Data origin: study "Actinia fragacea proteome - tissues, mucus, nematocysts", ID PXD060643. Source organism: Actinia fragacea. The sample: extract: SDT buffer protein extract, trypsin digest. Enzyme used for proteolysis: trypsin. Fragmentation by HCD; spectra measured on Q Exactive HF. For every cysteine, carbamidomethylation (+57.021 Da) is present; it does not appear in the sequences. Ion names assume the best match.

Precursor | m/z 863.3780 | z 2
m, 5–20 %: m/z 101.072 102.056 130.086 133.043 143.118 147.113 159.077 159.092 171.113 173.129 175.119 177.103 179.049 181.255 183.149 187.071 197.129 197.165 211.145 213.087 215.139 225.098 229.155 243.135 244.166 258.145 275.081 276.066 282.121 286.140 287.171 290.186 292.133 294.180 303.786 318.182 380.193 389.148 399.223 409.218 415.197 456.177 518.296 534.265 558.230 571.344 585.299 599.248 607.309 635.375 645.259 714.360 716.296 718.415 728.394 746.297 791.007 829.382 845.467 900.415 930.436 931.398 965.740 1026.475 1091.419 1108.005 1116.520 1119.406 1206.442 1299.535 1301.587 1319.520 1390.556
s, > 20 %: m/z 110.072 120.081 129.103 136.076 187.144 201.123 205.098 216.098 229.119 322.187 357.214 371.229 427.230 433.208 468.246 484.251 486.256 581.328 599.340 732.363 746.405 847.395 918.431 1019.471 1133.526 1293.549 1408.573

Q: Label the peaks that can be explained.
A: [(427.230, "y4"), (484.251, "y5"), (585.299, "y6"), (732.363, "y7"), (847.395, "y8"), (918.431, "y9"), (1019.471, "y10"), (1133.526, "y11"), (1293.549, "y12"), (1408.573, "y13"), (205.098, "b2"), (318.182, "b3"), (433.208, "b4"), (1299.535, "b12"), (409.218, "y4-H2O"), (714.360, "y7-H2O"), (829.382, "y8-H2O"), (900.415, "y9-H2O"), (1390.556, "y13-H2O"), (415.197, "b4-H2O"), (177.103, "a2"), (290.186, "a3"), (282.121, "GHS internal"), (286.140, "GLD internal"), (389.148, "LDC internal"), (110.072, "imm(H)"), (120.081, "imm(F)"), (133.043, "imm(C(cam))")]

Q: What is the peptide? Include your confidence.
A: FGLDCNTADFTGHSLA
Confidence in the match: almost certain
Other contenders: none

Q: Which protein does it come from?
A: Rab GDP dissociation inhibitor (LOC116301660, A0A6P8IIN4, Actinia tenebrosa), residues 174 to 189.

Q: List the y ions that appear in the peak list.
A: y4, y5, y6, y7, y8, y9, y10, y11, y12 and y13.

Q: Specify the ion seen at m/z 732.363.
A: m/z 732.363: y7, the last 7 residues (FTGHSLA), charge 1+.